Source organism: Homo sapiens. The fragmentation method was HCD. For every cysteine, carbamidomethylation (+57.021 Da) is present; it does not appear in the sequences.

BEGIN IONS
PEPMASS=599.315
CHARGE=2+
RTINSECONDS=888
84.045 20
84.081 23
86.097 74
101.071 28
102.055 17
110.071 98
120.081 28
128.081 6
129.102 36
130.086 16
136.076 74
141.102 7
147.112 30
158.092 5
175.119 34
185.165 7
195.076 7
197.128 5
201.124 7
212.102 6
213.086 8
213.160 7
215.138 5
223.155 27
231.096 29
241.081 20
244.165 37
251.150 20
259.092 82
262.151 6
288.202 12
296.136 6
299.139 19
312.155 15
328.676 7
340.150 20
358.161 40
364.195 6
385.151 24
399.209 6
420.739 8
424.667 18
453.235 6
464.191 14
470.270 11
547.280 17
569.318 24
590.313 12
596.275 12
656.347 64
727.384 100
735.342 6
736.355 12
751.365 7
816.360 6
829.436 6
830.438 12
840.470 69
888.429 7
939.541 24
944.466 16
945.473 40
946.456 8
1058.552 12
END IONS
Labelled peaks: 175.12 y1, 262.15 y2, 399.21 y3, 569.32 y5, 656.35 y6, 328.68 y6^2+, 727.38 y7, 364.20 y7^2+, 840.47 y8, 420.74 y8^2+, 939.54 y9, 470.27 y9^2+, 259.09 b2, 358.16 b3, 158.09 y1-NH3, 241.08 b2-H2O, 340.15 b3-H2O, 453.24 b4-H2O, 102.06 a1, 231.10 a2, 590.31 p-H2O^2+, 185.17 internal-VL-CO, 213.16 internal-VL, 223.16 internal-LH-CO, 251.15 internal-LH, 84.05 imm(E-H2O), 86.10 imm(L/I), 110.07 imm(H)
Leading candidate: EEVLASGLHSR (confidence 99%)
Elemental formula: C50H84N16O18 | Monoisotopic mass: 1196.6149 Da | Share of listed intensity explained: 59% | Bond coverage: 8 of 10 | From protein: Vacuolar protein sorting-associated protein 45 (VPS45, Q9NRW7) | Location: 545-555 | Species: Homo sapiens | Order not fixed by the main ion series: G7-L8